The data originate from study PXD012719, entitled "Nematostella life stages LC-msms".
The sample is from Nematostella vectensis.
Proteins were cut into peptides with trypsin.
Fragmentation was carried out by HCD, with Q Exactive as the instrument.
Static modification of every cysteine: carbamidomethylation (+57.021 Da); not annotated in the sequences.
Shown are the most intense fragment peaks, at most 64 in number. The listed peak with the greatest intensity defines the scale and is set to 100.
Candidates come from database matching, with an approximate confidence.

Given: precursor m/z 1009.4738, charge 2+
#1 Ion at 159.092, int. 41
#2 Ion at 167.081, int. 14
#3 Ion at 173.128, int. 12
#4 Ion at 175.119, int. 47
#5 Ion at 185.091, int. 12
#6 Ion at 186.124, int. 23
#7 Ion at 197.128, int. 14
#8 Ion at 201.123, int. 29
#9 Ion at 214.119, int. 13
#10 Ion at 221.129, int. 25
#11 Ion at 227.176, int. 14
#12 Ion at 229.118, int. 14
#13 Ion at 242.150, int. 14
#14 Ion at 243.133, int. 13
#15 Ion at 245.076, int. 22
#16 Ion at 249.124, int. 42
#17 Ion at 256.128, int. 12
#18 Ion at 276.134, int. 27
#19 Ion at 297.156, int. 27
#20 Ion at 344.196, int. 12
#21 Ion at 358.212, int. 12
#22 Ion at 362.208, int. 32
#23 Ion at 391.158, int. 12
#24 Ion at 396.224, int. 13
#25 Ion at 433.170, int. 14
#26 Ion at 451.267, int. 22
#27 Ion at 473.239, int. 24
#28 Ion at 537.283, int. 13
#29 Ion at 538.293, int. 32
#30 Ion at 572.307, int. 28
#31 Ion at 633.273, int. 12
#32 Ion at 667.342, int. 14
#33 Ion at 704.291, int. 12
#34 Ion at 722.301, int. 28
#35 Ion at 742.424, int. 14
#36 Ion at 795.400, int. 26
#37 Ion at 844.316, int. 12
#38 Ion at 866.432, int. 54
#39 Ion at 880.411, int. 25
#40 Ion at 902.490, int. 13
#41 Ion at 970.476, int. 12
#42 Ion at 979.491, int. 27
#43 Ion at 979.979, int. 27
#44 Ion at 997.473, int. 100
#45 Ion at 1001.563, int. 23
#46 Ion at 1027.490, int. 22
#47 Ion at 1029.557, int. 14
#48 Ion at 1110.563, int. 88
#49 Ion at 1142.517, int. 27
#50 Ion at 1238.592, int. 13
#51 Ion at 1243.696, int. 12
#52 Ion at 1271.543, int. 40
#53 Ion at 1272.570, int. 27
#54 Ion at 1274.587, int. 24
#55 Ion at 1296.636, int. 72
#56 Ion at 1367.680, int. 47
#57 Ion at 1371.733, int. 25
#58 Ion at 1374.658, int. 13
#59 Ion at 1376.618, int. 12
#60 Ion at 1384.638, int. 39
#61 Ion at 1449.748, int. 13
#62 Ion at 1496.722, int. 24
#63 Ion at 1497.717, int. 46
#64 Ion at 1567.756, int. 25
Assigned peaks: 175.119 = y1 +R; 451.267 = y3 +YL; 667.342 = y5 +ES; 795.400 = y6 +Q; 866.432 = y7 +A; 997.473 = y8 +M; 1110.563 = y9 +I; 1296.636 = y10 +W; 1367.680 = y11 +A; 1496.722 = y12 +E; 1567.756 = y13 +A; 722.301 = b7; 433.170 = b4-H2O; 704.291 = b7-H2O; 159.092 = imm(W)
Rank 1: DAYTAEAWIMAQESYLR (secure, 99%)
Elemental formula: C90H132N22O29S
Theoretical neutral mass: 2016.9251 Da
Error: +3.9 ppm
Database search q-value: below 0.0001
From protein: Spectrin beta chain (NEMVEDRAFT_v1g165235, A7S1C0)
Species: Nematostella vectensis